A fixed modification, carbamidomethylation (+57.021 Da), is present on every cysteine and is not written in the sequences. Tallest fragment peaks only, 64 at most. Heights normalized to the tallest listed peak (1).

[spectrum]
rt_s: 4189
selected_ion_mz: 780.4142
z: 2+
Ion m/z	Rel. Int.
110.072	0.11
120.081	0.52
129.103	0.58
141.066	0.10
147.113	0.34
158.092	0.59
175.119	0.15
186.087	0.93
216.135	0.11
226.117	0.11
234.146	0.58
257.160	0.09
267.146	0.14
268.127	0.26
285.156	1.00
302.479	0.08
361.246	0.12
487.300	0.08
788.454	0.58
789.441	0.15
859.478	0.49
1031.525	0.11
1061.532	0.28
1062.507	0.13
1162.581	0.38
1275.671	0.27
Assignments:
175.119	y1
487.300	y4
859.478	y8
1061.532	y10
1162.581	y11
1275.671	y12
186.087	b2
285.156	b3
267.146	b3-H2O
268.127	b3-NH3
158.092	a2
257.160	a3
226.117	int. APG
120.081	imm F
Likeliest peptide: NAVLTSDAPGFVVNR
Match probability: 99%
Modifications: none
Precursor error: +2.2 ppm
Intensity explained: 64%
Bonds covered: 7 of 14
Observed mass: 1558.814 Da

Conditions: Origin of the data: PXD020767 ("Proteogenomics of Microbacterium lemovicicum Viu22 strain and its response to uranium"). The sample was prepared from Microbacterium sp. LEw-1055. Sample conditions: strain: Viu22. Proteolytic enzyme: trypsin. Instrument used: Q Exactive HF.